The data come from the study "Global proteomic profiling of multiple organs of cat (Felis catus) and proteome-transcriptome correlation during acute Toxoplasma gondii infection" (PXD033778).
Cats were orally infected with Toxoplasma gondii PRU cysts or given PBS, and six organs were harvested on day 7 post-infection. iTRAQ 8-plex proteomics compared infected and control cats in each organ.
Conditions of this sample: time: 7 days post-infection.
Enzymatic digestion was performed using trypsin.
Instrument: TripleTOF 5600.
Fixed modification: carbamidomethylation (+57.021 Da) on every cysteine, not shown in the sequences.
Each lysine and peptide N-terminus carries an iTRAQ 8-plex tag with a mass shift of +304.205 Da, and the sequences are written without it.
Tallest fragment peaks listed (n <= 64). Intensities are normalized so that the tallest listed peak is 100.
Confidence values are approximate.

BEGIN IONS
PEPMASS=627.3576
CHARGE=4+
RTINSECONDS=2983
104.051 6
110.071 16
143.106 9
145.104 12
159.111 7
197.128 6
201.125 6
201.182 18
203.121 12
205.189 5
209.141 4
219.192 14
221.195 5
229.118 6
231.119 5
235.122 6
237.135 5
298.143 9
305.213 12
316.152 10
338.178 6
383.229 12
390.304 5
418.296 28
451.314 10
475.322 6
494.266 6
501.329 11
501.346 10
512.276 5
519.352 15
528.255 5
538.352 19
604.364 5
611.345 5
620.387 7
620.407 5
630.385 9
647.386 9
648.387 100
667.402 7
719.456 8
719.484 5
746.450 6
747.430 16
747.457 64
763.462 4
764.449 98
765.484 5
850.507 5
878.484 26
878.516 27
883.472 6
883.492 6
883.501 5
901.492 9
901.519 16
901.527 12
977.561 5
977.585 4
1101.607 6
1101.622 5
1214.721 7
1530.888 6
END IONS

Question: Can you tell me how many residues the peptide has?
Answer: Number of residues: 17.

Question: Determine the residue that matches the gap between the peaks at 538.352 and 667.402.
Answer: The spacing of 129.050 matches glutamate (E), whose residue mass is 129.043.

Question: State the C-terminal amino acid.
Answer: Lysine, K.

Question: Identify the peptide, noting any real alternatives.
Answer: LTEVMVESVLTVHPESK 0.99

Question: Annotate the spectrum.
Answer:
y1 451.314
y2 538.352
y3 667.402
y4 764.449
y5 901.492
y7 1101.622
y8 1214.721
b1 418.296
b2 519.352
b3 648.387
b4 747.457
b5 878.484
b6 977.561
y4-NH3 747.430
y5-H2O 883.492
b2-H2O 501.329
b3-H2O 630.385
a1 390.304
a3 620.387
a5 850.507
TV internal 201.125
VM-CO internal 203.121
VH-CO internal 209.141
EV internal 229.118
VM internal 231.119
VH internal 237.135
VES internal 316.152
immonium M 104.051
immonium H 110.071
intact tag 305.213